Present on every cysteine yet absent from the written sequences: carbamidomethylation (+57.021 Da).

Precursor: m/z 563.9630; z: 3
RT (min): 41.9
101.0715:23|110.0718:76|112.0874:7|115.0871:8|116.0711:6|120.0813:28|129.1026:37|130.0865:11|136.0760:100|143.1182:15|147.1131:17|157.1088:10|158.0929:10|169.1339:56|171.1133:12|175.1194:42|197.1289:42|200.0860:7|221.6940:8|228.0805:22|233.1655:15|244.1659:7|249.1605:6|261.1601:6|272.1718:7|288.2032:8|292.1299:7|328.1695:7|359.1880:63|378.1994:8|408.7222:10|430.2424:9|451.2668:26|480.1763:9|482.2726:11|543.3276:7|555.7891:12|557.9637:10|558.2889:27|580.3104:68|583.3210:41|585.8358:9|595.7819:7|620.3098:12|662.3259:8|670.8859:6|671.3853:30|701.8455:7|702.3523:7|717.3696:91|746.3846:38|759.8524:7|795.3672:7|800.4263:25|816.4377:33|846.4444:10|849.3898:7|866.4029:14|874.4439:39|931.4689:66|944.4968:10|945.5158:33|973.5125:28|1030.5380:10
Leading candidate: RPVETYQVHEYLR
Confidence in the match: confident
Formula: C76H116N22O22
Calculated monoisotopic mass: 1688.8635 Da
Precursor mass error: +2.2 ppm
Share of listed intensity explained: 68%
Backbone bonds with an ion: 9 of 12
Protein match: Serine/threonine-protein phosphatase 2A 55 kDa regulatory subunit B alpha isoform (PPP2R2A, P63151)
Taxon: Homo sapiens
Measured neutral mass: 1688.867 Da
Order not fixed by the main ion series: R1-E4
What each peak is:
101.0715:23 "immonium Q"|110.0718:76 "immonium H"|112.0874:7 "immonium R-NH3"|115.0871:8 "n/a"|116.0711:6 "n/a"|120.0813:28 "n/a"|129.1026:37 "n/a"|130.0865:11 "n/a"|136.0760:100 "immonium Y"|143.1182:15 "n/a"|147.1131:17 "n/a"|157.1088:10 "y1-H2O"|158.0929:10 "y1-NH3"|169.1339:56 "PV-CO internal"|171.1133:12 "n/a"|175.1194:42 "y1"|197.1289:42 "PV internal"|200.0860:7 "n/a"|221.6940:8 "n/a"|228.0805:22 "n/a"|233.1655:15 "n/a"|244.1659:7 "n/a"|249.1605:6 "n/a"|261.1601:6 "n/a"|272.1718:7 "n/a"|288.2032:8 "y2"|292.1299:7 "YQ internal"|328.1695:7 "n/a"|359.1880:63 "y5^2"|378.1994:8 "n/a"|408.7222:10 "y6^2"|430.2424:9 "n/a"|451.2668:26 "y3"|480.1763:9 "n/a"|482.2726:11 "b4"|543.3276:7 "n/a"|555.7891:12 "b9^2"|557.9637:10 "precursor-H2O^3"|558.2889:27 "precursor-NH3^3"|580.3104:68 "y4"|583.3210:41 "b5"|585.8358:9 "n/a"|595.7819:7 "n/a"|620.3098:12 "b10^2"|662.3259:8 "n/a"|670.8859:6 "n/a"|671.3853:30 "n/a"|701.8455:7 "b11^2"|702.3523:7 "b11^2+i"|717.3696:91 "y5"|746.3846:38 "b6"|759.8524:7 "n/a"|795.3672:7 "n/a"|800.4263:25 "n/a"|816.4377:33 "y6"|846.4444:10 "a7"|849.3898:7 "n/a"|866.4029:14 "n/a"|874.4439:39 "b7"|931.4689:66 "n/a"|944.4968:10 "y7"|945.5158:33 "a8"|973.5125:28 "b8"|1030.5380:10 "n/a"

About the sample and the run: Sampled organism(s): Homo sapiens. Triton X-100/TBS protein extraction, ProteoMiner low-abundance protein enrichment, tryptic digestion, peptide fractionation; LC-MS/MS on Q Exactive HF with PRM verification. Recorded for this sample: material: bladder tissue; method: LC-MS/MS, Q Exactive HF. The peptide ions were fragmented by HCD.